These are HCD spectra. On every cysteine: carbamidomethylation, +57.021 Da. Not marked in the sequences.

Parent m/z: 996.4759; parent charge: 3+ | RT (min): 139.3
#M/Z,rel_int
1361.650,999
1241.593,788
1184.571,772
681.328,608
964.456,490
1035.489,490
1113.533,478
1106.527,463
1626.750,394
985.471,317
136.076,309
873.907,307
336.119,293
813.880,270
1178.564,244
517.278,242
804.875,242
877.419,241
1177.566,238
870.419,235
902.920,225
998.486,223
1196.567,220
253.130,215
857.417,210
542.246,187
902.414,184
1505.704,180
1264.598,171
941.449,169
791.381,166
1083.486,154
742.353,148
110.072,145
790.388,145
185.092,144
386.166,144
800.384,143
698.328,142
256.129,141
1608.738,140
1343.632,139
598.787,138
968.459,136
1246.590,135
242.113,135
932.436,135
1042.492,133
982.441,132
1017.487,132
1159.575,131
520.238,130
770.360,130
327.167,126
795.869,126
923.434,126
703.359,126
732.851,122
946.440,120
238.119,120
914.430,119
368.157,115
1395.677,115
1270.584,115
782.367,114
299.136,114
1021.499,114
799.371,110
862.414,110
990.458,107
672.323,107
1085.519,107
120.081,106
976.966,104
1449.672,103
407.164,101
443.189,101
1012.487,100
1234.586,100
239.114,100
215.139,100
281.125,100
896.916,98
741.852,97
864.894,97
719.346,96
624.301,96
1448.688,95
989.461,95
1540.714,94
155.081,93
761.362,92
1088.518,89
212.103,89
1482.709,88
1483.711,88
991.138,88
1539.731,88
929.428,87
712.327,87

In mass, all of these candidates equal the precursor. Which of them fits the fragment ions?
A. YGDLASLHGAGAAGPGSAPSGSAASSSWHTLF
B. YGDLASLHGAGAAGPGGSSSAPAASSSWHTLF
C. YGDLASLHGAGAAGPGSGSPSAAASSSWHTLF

C, YGDLASLHGAGAAGPGSGSPSAAASSSWHTLF. The b and y ions that match come to 27 for A, 31 for B and 37 for C.

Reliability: 99%
Marked peaks:
517.278 → y4
703.359 → y5
790.388 → y6
877.419 → y7
964.456 → y8
1035.489 → y9
1106.527 → y10
1177.566 → y11
1264.598 → y12
1361.650 → y13
681.328 → y13^2+
1448.688 → y14
1505.704 → y15
873.907 → y18^2+
902.414 → y19^2+
1234.586 → y27^2+
336.119 → b3
520.238 → b5
857.417 → b8
914.430 → b9
985.471 → b10
1042.492 → b11
1113.533 → b12
1184.571 → b13
1241.593 → b14
1395.677 → b16
698.328 → b16^2+
1482.709 → b17
741.852 → b17^2+
1539.731 → b18
770.360 → b18^2+
1626.750 → b19
813.880 → b19^2+
862.414 → b20^2+
941.449 → b22^2+
976.966 → b23^2+
1012.487 → b24^2+
946.440 → y8-H2O
1017.487 → y9-H2O
1088.518 → y10-H2O
1246.590 → y12-H2O
1343.632 → y13-H2O
672.323 → y13-H2O^2+
864.894 → y18-H2O^2+
732.851 → b17-H2O^2+
761.362 → b18-H2O^2+
1608.738 → b19-H2O
804.875 → b19-H2O^2+
896.916 → b21-H2O^2+
932.436 → b22-H2O^2+
990.458 → precursor-H2O^3+
155.081 → internal GP
185.092 → internal SP
212.103 → internal GPG
215.139 → internal TL
238.119 → internal PSA-H2O
239.114 → internal HT
242.113 → internal PGS
256.129 → internal PSA
299.136 → internal GPGS
327.167 → internal PSAA
386.166 → internal PGSGS
110.072 → H immonium
120.081 → F immonium
136.076 → Y immonium
742.353 → b17^2+ isotope
902.920 → y19^2+ isotope
1178.564 → y11 isotope
1483.711 → b17 isotope